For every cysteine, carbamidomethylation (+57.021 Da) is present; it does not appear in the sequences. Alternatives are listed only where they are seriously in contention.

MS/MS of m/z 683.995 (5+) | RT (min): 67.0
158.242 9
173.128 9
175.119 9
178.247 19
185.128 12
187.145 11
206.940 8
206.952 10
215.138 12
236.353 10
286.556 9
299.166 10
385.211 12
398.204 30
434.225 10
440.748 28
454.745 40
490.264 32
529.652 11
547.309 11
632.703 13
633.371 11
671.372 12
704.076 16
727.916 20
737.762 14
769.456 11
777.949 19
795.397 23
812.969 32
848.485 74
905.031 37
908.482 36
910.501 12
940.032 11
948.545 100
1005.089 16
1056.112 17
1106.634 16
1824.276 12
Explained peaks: 175.119 [y1 +R] | 671.372 [y11 2+] | 727.916 [y12 2+ +L] | 812.969 [y14 2+ +AV] | 848.485 [y15 2+ +A] | 905.031 [y16 2+ +I] | 948.545 [y17 2+ +S] | 632.703 [y17 3+] | 1005.089 [y18 2+ +I] | 704.076 [y19 3+ +T] | 737.762 [y20 3+ +T] | 795.397 [b7] | 398.204 [b7 2+] | 908.482 [b8 +L] | 454.745 [b8 2+] | 940.032 [y17-NH3 2+] | 185.128 [IA internal] | 187.145 [LT-CO internal] | 215.138 [LT internal]
Ranked matches:
#1 HKAETDILIALTTISIAAVLLHLASYRPTQR (prob. 90%)
PTMs: none | Backbone bonds with an ion: 12 of 30 | Source protein: Uncharacterized protein (CTM58_12010, A0A2M8TR72) | Taxon: Prevotella intermedia | Precursor neutral mass: 3414.939 Da | Residues whose order the peaks leave open: H1-I7, I9-L11, A18-V19, L21-Q30

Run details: This one is from Prevotella intermedia ATCC 25611 = DSM 20706. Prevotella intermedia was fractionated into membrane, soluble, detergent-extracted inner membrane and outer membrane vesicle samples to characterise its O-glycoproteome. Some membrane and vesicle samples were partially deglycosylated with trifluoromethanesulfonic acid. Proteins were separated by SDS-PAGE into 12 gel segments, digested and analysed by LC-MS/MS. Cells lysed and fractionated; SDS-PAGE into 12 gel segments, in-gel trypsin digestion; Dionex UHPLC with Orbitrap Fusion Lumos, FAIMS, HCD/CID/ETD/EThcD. The sample: strain: ATCC 25611. The peptides come from proteins digested with trypsin. MS/MS acquired on Orbitrap Fusion Lumos.